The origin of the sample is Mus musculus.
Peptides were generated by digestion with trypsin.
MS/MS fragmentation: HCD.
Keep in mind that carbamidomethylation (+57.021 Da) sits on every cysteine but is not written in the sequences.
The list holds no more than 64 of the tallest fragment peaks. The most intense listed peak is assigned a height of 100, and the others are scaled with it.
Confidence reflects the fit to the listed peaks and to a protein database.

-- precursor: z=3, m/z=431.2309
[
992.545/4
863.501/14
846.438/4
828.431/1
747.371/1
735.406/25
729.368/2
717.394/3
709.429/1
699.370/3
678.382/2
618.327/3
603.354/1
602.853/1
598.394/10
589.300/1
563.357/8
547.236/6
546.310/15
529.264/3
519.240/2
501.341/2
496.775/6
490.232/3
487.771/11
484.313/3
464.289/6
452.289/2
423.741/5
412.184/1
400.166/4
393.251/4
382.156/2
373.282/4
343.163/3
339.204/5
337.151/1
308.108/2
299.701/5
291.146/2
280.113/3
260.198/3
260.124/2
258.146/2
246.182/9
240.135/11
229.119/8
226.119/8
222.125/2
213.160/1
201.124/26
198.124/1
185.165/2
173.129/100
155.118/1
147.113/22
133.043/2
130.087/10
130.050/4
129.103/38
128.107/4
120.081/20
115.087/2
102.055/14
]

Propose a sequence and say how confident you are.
{"EKCFEPQLLK": "99%"}

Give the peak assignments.
102.055 is a1, 120.081 is imm. F, 129.103 is y1-18, 130.087 is y1-17, 133.043 is imm. C(cam), 147.113 is y1, 240.135 is b2-18, 258.146 is b2, 260.198 is y2, 299.701 is y5^2+, 339.204 is int PQL, 373.282 is y3, 400.166 is b3-18, 452.289 is int PQLL, 484.313 is y4-17, 501.341 is y4, 547.236 is b4-18, 598.394 is y5, 709.429 is y6-18

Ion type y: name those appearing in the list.
y1, y2, y3, y4 and y5.

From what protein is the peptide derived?
Coagulation factor XII (F12, Q80YC5), residues 133 to 142.